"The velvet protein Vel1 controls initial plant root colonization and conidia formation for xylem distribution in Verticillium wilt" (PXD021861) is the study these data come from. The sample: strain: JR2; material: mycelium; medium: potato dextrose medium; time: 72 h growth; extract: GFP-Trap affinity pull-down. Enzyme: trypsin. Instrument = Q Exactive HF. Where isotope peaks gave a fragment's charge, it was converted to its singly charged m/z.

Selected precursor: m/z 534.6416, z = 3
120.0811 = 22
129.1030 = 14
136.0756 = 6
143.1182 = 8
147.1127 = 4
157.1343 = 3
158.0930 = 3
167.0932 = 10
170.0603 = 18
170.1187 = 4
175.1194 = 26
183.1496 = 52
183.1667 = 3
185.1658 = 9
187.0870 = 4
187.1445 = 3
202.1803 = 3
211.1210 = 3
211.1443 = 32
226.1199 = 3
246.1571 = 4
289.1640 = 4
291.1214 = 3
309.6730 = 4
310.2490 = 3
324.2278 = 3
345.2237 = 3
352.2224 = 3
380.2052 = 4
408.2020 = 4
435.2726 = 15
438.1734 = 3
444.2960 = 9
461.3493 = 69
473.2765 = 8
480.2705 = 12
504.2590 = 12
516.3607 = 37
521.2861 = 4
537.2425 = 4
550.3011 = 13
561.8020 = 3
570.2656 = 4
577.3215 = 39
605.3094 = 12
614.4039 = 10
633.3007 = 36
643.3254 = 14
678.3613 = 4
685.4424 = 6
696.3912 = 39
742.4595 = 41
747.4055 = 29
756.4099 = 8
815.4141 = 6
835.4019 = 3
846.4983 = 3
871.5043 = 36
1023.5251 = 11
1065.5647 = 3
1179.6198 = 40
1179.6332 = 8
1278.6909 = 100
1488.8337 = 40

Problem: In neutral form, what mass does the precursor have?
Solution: First m/z − 1.00728, then × 3: 1600.903 Da.

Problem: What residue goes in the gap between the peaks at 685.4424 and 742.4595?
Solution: The match is glycine (G): gap 57.0171, residue mass 57.0215.

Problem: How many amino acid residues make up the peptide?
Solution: Peptide length = 16 residues.

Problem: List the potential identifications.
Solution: LPLVGGH(cam)EGAGIVVAR
Confidence: 85%
Next best: none found

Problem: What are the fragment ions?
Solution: 175.1194 (y1) | 246.1571 (y2) | 345.2237 (y3) | 444.2960 (y4) | 614.4039 (y6) | 685.4424 (y7) | 742.4595 (y8) | 871.5043 (y9) | 1065.5647 (y10) | 561.8020 (y11(2+)) | 1179.6198 (y12) | 1278.6909 (y13) | 696.3912 (y14(2+)) | 1488.8337 (y15) | 211.1443 (b2) | 324.2278 (b3) | 158.0930 (y1-NH3) | 183.1496 (a2) | 408.2020 (int VGGH(cam)) | 438.1734 (int GGH(cam)E)